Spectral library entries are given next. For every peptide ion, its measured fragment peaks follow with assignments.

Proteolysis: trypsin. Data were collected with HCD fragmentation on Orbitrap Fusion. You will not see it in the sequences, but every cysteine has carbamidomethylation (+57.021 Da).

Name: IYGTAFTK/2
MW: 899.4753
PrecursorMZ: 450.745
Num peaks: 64
101.071 53
102.055 101
104.053 81
110.071 161
120.081 315 F immonium
129.102 394 y1-H2O
130.086 167 y1-NH3
136.062 66
136.076 999 Y immonium
142.123 85
143.118 66
147.113 316 y1
152.057 163
157.134 69
167.055 66
169.134 89
171.149 396
173.128 289
173.459 277
173.469 94
175.119 187
185.165 88
187.108 87
187.144 244
197.128 127
199.144 219
199.181 100
201.123 116
212.103 52
215.139 206
219.116 103
244.165 127
246.181 80
248.161 156 y2
249.160 550 a2
251.068 208
261.125 54
270.181 100
277.155 60 b2
288.203 280
360.030 92
361.027 199
362.027 324
363.024 185
395.228 83 y3
419.240 174
419.574 69
419.909 62
460.253 146
467.929 82
486.304 400
539.355 140
547.309 75
549.305 55 y5-H2O
589.294 237
596.845 52
601.332 69
624.336 632 y6
647.368 92
658.370 99
677.343 58
688.363 292
700.399 228
787.398 396 y7
Posterior probability: 0.95

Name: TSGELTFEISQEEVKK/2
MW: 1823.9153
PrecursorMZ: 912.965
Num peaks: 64
147.112 315 y1
161.092 188 a2
173.091 160
173.128 162 int. IS-CO
173.464 369
175.118 375
185.091 202
187.071 259 int. GE
187.144 184 int. LT-CO
189.087 208 b2
191.117 150
201.086 423
201.123 199 int. IS
213.086 150
215.139 251 int. LT
216.097 141 int. SQ
219.112 194
223.107 262
228.097 329 b3-H2O
243.133 172 int. EL
246.108 187 b3
267.116 210
272.160 139
274.103 296 int. SGE
275.207 310 y2
288.203 195
293.113 151
295.111 136
300.155 319 int. GEL
313.150 229
347.156 252 a4
357.140 267 b4-H2O
358.208 487
374.276 149 y3
375.150 610 b4
387.187 149 int. SGEL
400.182 137
452.214 153
460.241 161 a5
470.224 286 b5-H2O
471.292 159
488.235 230 b5
503.318 203 y4
761.369 171
761.874 202
847.450 696 y7
852.466 140
865.396 160 b8
900.477 263
915.469 340
960.534 494 y8
1089.576 654 y9
1094.594 137
1115.533 141
1209.591 191
1236.644 999 y10
1241.660 231
1243.591 150
1267.498 250
1314.622 137
1337.688 928 y11
1342.703 304
1450.771 383 y12
1521.733 223
Posterior probability: 0.99

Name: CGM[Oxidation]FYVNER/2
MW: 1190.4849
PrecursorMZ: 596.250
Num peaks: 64
110.071 78
120.080 75 F immonium
127.050 120
129.102 169
133.043 286 a1
136.061 61
136.075 126 Y immonium
143.081 77
147.112 109
171.149 103
173.128 77
173.461 359
175.118 234 y1
185.164 720
190.064 101 a2
193.096 97
199.144 63
201.123 75
213.159 240
218.059 425 b2
221.084 78
239.094 126
251.067 66
267.116 82
273.100 71
285.009 154
287.006 127
299.061 181
301.058 64
301.096 274 b3-CH4SO
304.161 153 y2
348.067 186
355.069 741
357.067 679
365.094 713 b3
367.091 66
401.177 64 y3-NH3
416.035 75
418.204 501 y3
455.724 81
479.734 64
484.168 140 a4
488.223 65
488.740 405
512.162 112 b4
517.272 594 y4
555.243 118
555.740 218
564.250 386 precursor-CH4SO 2+
587.243 152 precursor-H2O 2+
611.230 69 b5-CH4SO
680.336 999 y5
764.395 65
776.299 75
820.413 116
827.404 945 y6
879.420 87
910.442 191 y7-CH4SO
960.474 76
967.462 114 y8-CH4SO
974.439 171 y7
976.460 129
978.484 570
1031.461 120 y8
Posterior probability: 0.99

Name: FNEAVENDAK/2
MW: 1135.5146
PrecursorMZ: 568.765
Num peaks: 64
112.051 112
116.016 53
119.081 61
120.081 329 F immonium
129.102 136 y1-H2O
130.086 113 y1-NH3
133.043 391
136.076 204
147.113 317 y1
152.056 65
171.076 62
173.458 73
173.467 88
192.077 146
200.139 78 y2-H2O
209.103 370
217.097 83
244.093 78
245.092 74 b2-NH3
246.181 104
249.160 394
256.093 57
262.119 197 b2
274.103 114
275.081 105
277.155 64
324.130 119
327.166 53
347.229 195
355.162 62
376.154 103
390.152 141
390.649 62
398.665 145
399.159 226
417.177 91
424.662 67
445.172 62 b4-NH3
447.220 60 y4
453.173 136
456.666 54
462.257 80
519.278 999
528.182 52
576.262 157 y5
582.216 324
605.289 69
632.362 399
642.347 52
675.331 215 y6
696.258 418
729.378 182
733.337 69
746.404 588
779.296 182
797.307 178
844.368 111
861.394 198
875.409 181 y8
889.409 119
906.434 223
957.334 65
1054.355 61
1071.379 103
Posterior probability: 0.99